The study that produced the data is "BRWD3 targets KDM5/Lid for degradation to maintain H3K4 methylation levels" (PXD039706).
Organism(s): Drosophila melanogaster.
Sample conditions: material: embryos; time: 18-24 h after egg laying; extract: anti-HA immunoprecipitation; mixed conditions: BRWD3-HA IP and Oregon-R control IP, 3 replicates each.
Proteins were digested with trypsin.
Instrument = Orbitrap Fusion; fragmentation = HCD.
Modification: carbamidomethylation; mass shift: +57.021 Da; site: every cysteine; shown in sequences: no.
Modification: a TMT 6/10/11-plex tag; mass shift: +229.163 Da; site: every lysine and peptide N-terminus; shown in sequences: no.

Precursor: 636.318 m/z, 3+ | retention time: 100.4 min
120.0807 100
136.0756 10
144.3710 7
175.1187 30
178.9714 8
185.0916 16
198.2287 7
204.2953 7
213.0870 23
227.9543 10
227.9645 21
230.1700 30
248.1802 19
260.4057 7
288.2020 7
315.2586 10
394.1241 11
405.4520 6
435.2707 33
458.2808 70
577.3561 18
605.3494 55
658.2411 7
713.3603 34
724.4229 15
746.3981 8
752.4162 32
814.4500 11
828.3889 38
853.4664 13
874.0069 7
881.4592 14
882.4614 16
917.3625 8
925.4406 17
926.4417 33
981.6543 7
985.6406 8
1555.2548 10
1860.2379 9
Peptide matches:
- LDFFETPDYDFLR (prob. 99%)
Molecular formula: C88[13C]4H128N17[15N]O26 | Calculated mass: 1905.9352 Da | Intensity explained: 75% | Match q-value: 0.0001 | Order not shown by the fragments: L1-D2, Y9-D10
Explained peaks: 175.1187 [y1 +R]; 288.2020 [y2 +L]; 435.2707 [y3 +F]; 713.3603 [y5 +YD]; 828.3889 [y6 +D]; 925.4406 [y7 +P]; 458.2808 [b2 +LD]; 605.3494 [b3 +F]; 752.4162 [b4 +F]; 881.4592 [b5 +E]; 315.2586 [a1]; 577.3561 [a3]; 724.4229 [a4]; 853.4664 [a5]; 185.0916 [PD-CO internal]; 213.0870 [PD internal]; 394.1241 [DYD internal]; 120.0807 [imm F]; 136.0756 [imm Y]; 230.1700 [tag ion]; 882.4614 [b5 isotope]